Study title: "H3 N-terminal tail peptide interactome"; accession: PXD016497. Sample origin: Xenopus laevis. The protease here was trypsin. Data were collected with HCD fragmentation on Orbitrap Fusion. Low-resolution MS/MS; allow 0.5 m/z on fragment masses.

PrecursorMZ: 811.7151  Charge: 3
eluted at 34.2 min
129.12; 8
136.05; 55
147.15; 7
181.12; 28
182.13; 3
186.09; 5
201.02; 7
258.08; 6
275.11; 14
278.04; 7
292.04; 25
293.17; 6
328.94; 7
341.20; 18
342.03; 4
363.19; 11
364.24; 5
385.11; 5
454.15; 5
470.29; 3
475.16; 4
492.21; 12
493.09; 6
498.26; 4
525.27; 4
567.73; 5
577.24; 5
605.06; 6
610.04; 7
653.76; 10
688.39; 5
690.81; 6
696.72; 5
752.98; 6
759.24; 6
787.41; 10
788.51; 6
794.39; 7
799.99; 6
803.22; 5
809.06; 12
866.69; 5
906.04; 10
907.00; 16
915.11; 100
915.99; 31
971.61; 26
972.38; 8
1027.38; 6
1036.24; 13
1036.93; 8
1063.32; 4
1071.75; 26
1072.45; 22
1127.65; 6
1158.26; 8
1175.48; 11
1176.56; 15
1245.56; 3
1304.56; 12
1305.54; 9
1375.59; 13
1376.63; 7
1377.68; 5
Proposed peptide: YQAEIPDQLAEGESDNRNQQK
ID confidence: very strong, 99%
Modifications: none; Formula: C100H157N31O40; Calculated monoisotopic mass: 2432.1204 Da; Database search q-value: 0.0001; Stretches of unproven order: Y1-Q2, P6-D7, Q8-L9, G12-D15, N16-Q19
Peak labels: 129.12 y1-H2O, 136.05 immonium Y, 147.15 y1, 258.08 y2-NH3, 275.11 y2, 292.04 b2, 363.19 b3, 475.16 b4-NH3, 492.21 b4, 688.39 y12++, 787.41 y6, 788.51 y6 isotope, 799.99 y14-H2O++, 809.06 y14++, 906.04 y16-H2O++, 915.11 y16++, 971.61 y17++, 1036.24 y18++, 1071.75 y19++, 1175.48 y10, 1304.56 y11, 1305.54 y11 isotope, 1375.59 y12, 1376.63 y12 isotope